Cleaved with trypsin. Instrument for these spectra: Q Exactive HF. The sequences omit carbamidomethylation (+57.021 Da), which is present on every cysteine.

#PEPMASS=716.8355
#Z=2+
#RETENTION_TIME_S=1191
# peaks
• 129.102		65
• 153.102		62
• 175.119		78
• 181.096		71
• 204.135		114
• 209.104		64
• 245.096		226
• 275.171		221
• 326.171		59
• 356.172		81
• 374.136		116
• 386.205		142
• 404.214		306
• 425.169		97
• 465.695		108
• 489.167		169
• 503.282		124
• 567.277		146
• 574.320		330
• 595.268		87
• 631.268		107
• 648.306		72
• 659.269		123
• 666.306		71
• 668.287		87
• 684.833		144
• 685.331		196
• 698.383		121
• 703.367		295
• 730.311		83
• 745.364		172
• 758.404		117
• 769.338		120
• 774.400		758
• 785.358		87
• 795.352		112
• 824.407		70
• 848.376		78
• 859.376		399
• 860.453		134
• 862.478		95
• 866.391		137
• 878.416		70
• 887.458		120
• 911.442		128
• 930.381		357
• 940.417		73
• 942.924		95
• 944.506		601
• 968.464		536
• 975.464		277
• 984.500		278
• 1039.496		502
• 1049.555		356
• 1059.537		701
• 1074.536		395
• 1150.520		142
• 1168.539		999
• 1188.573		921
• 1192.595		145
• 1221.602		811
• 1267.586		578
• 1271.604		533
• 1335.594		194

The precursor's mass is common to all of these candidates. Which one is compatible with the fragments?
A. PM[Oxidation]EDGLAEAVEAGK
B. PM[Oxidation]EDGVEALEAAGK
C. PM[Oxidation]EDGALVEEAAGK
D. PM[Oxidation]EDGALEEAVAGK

Option A: PM[Oxidation]EDGLAEAVEAGK.

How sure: confident, 98%
Matched peaks:
| m/z | ion |
|---|---|
| 129.102 | y1-H2O |
| 181.096 | b2-CH4SO |
| 204.135 | y2 |
| 245.096 | b2 |
| 275.171 | y3 |
| 374.136 | b3 |
| 386.205 | y4-H2O |
| 404.214 | y4 |
| 425.169 | b4-CH4SO |
| 489.167 | b4 |
| 503.282 | y5 |
| 574.320 | y6 |
| 659.269 | b6 |
| 666.306 | b7-CH4SO |
| 684.833 | p-CH4SO++ |
| 685.331 | p-CH4SO++ M+1 |
| 703.367 | y7 |
| 730.311 | b7 |
| 774.400 | y8 |
| 795.352 | b8-CH4SO |
| 866.391 | b9-CH4SO |
| 930.381 | b9 |
| 944.506 | y10 |
| 1059.537 | y11 |
| 1188.573 | y12 |
| 1271.604 | y13-CH4SO |
| 1335.594 | y13 |